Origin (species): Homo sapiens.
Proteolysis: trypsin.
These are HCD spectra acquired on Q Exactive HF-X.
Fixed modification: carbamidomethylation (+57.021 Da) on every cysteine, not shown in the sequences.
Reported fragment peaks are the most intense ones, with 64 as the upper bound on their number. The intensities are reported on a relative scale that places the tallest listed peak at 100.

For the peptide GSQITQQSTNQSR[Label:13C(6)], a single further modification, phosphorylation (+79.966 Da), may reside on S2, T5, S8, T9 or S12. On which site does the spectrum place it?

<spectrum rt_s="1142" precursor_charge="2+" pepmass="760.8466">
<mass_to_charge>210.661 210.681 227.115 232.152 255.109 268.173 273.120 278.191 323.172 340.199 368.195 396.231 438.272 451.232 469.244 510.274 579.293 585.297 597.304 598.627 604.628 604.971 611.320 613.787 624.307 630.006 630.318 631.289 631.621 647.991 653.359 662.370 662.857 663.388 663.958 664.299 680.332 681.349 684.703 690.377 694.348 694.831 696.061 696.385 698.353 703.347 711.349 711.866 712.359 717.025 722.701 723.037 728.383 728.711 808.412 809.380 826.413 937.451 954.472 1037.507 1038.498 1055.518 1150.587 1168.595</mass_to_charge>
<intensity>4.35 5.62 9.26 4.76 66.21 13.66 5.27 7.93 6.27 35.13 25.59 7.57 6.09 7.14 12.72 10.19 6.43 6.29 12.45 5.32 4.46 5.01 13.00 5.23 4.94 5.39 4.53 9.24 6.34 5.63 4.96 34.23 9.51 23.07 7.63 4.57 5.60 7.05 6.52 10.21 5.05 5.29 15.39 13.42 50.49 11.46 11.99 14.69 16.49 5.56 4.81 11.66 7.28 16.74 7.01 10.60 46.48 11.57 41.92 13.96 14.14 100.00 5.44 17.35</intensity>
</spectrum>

S2 bears the modification, and the peptide is GS[Phospho]QITQQSTNQSR[Label:13C(6)]. The observation of y9 at 1055.518 and y10 at 1168.595 is consistent with S2 and inconsistent with T5. It is S2, and not S8, that fits y6 at 698.353, y7 at 826.413 and y9 at 1055.518. The signal assigned to y6 at 698.353, y7 at 826.413 and y9 at 1055.518 is compatible with S2 and not with T9.

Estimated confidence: 99%
Identified fragments:
b3-H3PO4 255.109
y2 268.173
b4-H3PO4 368.195
y3 396.231
b5-H3PO4 469.244
y4 510.274
b6-H3PO4 597.304
y5 611.320
y6 698.353
y7-NH3 809.380
y7 826.413
y8-NH3 937.451
y8 954.472
y9-H2O 1037.507
y9-NH3 1038.498
y9 1055.518
y10-H2O 1150.587
y10 1168.595